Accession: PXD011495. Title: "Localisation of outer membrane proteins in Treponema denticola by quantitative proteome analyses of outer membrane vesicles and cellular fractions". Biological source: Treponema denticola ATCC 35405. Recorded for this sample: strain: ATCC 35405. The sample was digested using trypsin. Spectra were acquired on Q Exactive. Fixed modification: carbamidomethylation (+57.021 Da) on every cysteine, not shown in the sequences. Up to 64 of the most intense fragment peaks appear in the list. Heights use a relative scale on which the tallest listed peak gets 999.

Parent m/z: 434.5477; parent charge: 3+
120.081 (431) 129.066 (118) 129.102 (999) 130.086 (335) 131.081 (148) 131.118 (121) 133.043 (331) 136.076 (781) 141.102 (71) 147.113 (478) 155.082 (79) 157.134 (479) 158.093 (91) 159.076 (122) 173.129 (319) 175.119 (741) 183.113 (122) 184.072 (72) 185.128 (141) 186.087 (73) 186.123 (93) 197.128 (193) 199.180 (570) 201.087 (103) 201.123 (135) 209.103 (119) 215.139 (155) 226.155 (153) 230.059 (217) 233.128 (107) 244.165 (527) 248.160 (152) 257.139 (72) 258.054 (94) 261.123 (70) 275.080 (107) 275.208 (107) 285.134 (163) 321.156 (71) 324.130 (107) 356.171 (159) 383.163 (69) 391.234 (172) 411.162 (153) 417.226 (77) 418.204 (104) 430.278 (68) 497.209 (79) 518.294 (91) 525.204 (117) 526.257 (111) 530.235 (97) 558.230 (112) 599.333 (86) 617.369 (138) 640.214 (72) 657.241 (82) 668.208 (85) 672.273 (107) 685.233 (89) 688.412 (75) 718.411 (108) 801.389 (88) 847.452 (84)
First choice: IICNSDAHFPK [0.99]
Modified residues: only the fixed ones; Molecular formula: C57H88N16O17S; Calculated mass: 1300.6234 Da; Backbone bonds with an ion: 5 of 10; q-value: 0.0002; From protein: Histidinol-phosphatase (TDE_0796, Q73PK3); Protein positions: 225-235; Residues the ladder does not order: I1-N4, S5-D6, A7-H8
Peak assignments:
120.081 imm(F)
129.102 y1-18
130.086 y1-17
133.043 imm(C(cam))
147.113 y1
199.180 a2
226.155 y2-18
244.165 y2
324.130 int(DAH)
356.171 int(AHF)
391.234 y3
411.162 int(SDAH)
599.333 y5
801.389 y7